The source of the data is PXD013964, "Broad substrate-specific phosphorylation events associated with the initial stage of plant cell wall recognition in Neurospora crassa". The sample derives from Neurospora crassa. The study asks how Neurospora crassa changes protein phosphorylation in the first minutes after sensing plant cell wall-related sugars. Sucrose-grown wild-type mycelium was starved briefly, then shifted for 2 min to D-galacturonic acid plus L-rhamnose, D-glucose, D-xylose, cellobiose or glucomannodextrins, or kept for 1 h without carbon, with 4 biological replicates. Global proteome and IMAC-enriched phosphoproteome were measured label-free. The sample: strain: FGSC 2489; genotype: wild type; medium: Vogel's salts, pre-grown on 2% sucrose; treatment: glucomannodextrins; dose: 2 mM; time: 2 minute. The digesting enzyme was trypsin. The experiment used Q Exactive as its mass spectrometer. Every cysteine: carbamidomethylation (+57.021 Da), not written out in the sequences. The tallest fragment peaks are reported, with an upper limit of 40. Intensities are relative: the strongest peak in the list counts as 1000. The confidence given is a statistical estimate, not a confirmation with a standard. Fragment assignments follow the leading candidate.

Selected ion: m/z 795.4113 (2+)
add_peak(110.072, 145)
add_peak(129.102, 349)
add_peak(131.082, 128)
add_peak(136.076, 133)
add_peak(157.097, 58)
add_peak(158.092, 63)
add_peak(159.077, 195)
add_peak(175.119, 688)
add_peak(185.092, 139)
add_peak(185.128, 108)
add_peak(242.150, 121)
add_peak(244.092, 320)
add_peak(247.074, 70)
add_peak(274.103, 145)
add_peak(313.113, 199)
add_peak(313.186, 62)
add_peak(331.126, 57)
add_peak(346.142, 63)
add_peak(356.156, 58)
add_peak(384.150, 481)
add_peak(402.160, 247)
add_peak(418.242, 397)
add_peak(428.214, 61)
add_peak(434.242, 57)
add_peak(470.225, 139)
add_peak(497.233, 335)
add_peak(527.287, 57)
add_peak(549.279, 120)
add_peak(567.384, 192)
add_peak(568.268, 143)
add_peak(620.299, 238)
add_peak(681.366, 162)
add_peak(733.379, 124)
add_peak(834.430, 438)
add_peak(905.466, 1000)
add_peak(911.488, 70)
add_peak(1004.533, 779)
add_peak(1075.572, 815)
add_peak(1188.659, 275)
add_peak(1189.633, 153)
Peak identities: 175.12 y1 | 418.24 y3 | 620.30 y5 | 733.38 y6 | 834.43 y7 | 905.47 y8 | 1004.53 y9 | 1075.57 y10 | 1188.66 y11 | 159.08 b2 | 274.10 b3 | 331.13 b4 | 402.16 b5 | 158.09 y1-NH3 | 313.11 b4-H2O | 384.15 b5-H2O | 497.23 b6-H2O | 568.27 b7-H2O | 131.08 a2 | 185.13 int AL | 242.15 int GAL | 244.09 int ADG | 313.19 int GALA
Rank 1: SADGALAVATISDKDR
Match confidence: high
Formula: C65H112N20O26 | Error: +1.5 ppm | Explained intensity: 78% | Bond coverage: 12 of 15 | Source protein: 41 kDa peptidyl-prolyl cis-trans isomerase (cyp41, Q9P3X9) | Location: 296-311 | Species: Neurospora crassa | Precursor neutral mass: 1588.808 Da | Residues the ladder does not order: S1-A2, S12-D13, K14-D15